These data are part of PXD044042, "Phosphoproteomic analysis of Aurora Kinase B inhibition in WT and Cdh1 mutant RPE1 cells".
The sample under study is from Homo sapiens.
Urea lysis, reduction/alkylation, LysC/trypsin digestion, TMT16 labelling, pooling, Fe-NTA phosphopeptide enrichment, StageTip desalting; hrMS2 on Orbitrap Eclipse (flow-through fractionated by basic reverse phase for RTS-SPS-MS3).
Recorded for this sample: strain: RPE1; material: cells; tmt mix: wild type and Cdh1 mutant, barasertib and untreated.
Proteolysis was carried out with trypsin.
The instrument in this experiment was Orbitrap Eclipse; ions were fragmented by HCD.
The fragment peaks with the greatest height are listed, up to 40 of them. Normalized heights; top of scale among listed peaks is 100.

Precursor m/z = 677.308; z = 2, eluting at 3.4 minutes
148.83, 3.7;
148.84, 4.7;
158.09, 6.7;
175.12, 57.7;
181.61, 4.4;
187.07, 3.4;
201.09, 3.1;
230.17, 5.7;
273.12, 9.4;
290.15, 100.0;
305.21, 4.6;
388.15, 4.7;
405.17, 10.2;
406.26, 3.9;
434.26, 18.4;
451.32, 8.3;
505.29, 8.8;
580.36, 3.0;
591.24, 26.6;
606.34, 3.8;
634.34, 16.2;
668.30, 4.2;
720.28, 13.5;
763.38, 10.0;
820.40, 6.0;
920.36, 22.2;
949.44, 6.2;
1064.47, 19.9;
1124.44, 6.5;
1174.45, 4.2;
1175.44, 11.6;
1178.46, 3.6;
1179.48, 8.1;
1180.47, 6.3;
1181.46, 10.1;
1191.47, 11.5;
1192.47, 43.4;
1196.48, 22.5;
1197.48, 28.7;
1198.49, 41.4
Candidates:
  [+304.2071]-EAEEGEDDR	0.99
Elemental formula: C47[13C]7H85N13[15N]2O25
Intensity explained: 63%
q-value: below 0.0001
Neutral mass: 1352.601 Da
Order not fixed by the main ion series: none
Peak labels:
175.12 y1
290.15 y2
405.17 y3
591.24 y5
720.28 y6
920.36 y8
434.26 b1
505.29 b2
634.34 b3
763.38 b4
820.40 b5
949.44 b6
1064.47 b7
1179.48 b8
158.09 y1-NH3
273.12 y2-NH3
388.15 y3-NH3
406.26 a1
606.34 a3
668.30 p-H2O(2+)
187.07 int EG
201.09 int AE
305.21 whole tag